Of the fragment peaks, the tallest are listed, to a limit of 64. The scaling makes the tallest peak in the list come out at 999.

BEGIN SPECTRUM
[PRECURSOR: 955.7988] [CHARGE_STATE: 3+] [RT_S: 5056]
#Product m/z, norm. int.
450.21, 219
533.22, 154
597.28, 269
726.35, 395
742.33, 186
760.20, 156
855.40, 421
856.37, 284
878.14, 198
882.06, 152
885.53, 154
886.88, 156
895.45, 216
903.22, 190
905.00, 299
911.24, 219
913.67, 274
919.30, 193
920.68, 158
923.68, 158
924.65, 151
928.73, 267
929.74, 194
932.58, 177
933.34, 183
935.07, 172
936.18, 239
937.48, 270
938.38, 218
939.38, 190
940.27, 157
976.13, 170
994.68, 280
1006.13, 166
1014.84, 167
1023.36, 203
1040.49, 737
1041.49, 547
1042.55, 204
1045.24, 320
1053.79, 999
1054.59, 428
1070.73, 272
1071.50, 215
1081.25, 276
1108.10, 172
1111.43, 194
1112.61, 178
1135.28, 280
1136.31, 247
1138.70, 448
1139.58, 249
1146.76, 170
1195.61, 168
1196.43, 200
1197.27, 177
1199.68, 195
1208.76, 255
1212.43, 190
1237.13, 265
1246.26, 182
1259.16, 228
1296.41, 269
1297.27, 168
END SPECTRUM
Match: not identified
Observed mass: 2864.375 Da

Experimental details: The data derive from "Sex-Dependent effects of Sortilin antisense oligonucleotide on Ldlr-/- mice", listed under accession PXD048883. The sample derives from Mus musculus. Protease: trypsin. The fragmentation method was CID, and the measurements were made on Orbitrap Fusion Lumos. The fragment scans are low resolution (about ±0.5 m/z).